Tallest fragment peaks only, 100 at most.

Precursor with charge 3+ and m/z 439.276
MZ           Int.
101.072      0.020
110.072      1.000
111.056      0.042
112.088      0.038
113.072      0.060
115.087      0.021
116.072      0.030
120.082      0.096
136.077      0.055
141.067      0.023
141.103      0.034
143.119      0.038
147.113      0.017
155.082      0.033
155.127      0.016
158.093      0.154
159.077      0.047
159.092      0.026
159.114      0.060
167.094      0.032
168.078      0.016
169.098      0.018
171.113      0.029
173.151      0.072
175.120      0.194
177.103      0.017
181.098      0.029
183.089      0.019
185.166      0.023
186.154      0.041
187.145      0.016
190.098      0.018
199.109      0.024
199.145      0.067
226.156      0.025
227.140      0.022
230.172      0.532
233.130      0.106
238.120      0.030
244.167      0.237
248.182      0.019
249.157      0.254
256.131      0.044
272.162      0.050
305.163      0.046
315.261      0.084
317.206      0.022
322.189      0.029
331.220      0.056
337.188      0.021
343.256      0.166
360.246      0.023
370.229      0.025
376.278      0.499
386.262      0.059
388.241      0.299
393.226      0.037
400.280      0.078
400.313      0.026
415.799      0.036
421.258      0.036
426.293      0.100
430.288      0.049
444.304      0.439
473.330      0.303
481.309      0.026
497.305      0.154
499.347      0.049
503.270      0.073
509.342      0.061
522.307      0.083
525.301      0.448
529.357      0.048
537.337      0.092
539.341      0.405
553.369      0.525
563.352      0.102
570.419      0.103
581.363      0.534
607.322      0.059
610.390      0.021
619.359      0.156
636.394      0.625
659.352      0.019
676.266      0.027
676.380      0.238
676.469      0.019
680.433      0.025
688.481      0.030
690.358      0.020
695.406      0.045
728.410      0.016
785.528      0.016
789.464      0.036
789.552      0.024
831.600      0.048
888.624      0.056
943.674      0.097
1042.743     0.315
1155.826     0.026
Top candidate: (tmt)-ITHVPYK(tmt) - 50%; (tmt)-LTHVPYK(tmt) - 50%
The I/L forms fit the peaks equally well.
Peak identities, assuming the first: imm H (110.072) | imm Y (136.077) | whole tag (230.172) | a1 (315.261) | b1 (343.256) | y1 (376.278) | b2-H2O (426.293) | b2 (444.304) | y2 (539.341) | a3 (553.369) | b3-H2O (563.352) | b3 (581.363) | y3 (636.394) | b4 (680.433)

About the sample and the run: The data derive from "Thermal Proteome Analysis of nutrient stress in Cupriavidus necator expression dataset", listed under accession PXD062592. Source species: Cupriavidus necator H16. The sample: strain: H16; material: cells. The digestion used trypsin. Measured on Q Exactive. The software merged each recognised isotope cluster into one peak at charge 1.